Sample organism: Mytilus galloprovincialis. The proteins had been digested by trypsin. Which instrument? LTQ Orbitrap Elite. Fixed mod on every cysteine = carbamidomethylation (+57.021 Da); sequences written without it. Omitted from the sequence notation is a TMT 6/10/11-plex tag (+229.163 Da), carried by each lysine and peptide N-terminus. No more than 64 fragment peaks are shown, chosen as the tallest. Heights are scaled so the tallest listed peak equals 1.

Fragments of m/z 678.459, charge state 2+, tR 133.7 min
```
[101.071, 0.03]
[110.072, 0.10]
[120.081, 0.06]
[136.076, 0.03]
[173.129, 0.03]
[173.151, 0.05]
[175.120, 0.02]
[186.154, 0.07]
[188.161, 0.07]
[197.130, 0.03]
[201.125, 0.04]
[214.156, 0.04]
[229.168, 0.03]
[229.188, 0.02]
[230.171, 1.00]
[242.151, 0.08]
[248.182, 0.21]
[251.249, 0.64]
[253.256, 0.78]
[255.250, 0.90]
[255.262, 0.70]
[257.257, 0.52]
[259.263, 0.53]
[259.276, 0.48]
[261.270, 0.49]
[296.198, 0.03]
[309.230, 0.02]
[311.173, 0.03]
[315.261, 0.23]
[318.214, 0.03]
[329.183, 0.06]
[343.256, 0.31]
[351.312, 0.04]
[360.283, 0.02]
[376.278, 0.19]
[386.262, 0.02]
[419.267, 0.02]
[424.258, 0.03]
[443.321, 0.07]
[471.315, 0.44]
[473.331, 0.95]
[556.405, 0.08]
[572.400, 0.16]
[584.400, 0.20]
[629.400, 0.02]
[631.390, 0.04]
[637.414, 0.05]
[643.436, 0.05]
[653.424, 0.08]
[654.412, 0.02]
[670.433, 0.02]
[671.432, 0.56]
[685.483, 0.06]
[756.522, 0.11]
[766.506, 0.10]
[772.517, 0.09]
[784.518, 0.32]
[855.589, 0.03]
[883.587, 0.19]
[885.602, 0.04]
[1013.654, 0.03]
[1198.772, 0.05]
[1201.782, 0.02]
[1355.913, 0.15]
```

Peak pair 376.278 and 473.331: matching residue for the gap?
The gap equals 97.053 and corresponds to proline (P), which has a residue mass of 97.053.

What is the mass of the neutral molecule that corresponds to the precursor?
From (m/z − 1.00728) × 2 we get 1354.903 Da.

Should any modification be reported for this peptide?
No modifications to list.

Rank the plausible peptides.
1) LQLSIVPK [0.99]

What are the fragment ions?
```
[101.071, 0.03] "immonium Q"
[110.072, 0.10] "?"
[120.081, 0.06] "?"
[136.076, 0.03] "?"
[173.129, 0.03] "?"
[173.151, 0.05] "?"
[175.120, 0.02] "?"
[186.154, 0.07] "?"
[188.161, 0.07] "?"
[197.130, 0.03] "?"
[201.125, 0.04] "?"
[214.156, 0.04] "?"
[229.168, 0.03] "?"
[229.188, 0.02] "?"
[230.171, 1.00] "cleaved tag"
[242.151, 0.08] "?"
[248.182, 0.21] "?"
[251.249, 0.64] "?"
[253.256, 0.78] "?"
[255.250, 0.90] "?"
[255.262, 0.70] "?"
[257.257, 0.52] "?"
[259.263, 0.53] "?"
[259.276, 0.48] "?"
[261.270, 0.49] "?"
[296.198, 0.03] "?"
[309.230, 0.02] "?"
[311.173, 0.03] "internal QLS-H2O"
[315.261, 0.23] "a1"
[318.214, 0.03] "?"
[329.183, 0.06] "internal QLS"
[343.256, 0.31] "b1"
[351.312, 0.04] "?"
[360.283, 0.02] "?"
[376.278, 0.19] "y1"
[386.262, 0.02] "?"
[419.267, 0.02] "?"
[424.258, 0.03] "?"
[443.321, 0.07] "a2"
[471.315, 0.44] "b2"
[473.331, 0.95] "y2"
[556.405, 0.08] "a3"
[572.400, 0.16] "y3"
[584.400, 0.20] "b3"
[629.400, 0.02] "?"
[631.390, 0.04] "?"
[637.414, 0.05] "?"
[643.436, 0.05] "a4"
[653.424, 0.08] "b4-H2O"
[654.412, 0.02] "b4-NH3"
[670.433, 0.02] "?"
[671.432, 0.56] "b4"
[685.483, 0.06] "y4"
[756.522, 0.11] "a5"
[766.506, 0.10] "b5-H2O"
[772.517, 0.09] "y5"
[784.518, 0.32] "b5"
[855.589, 0.03] "a6"
[883.587, 0.19] "b6"
[885.602, 0.04] "y6"
[1013.654, 0.03] "y7"
[1198.772, 0.05] "?"
[1201.782, 0.02] "?"
[1355.913, 0.15] "precursor"
```

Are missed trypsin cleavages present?
It has none.

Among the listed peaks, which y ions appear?
y1, y2, y3, y4, y5, y6 and y7.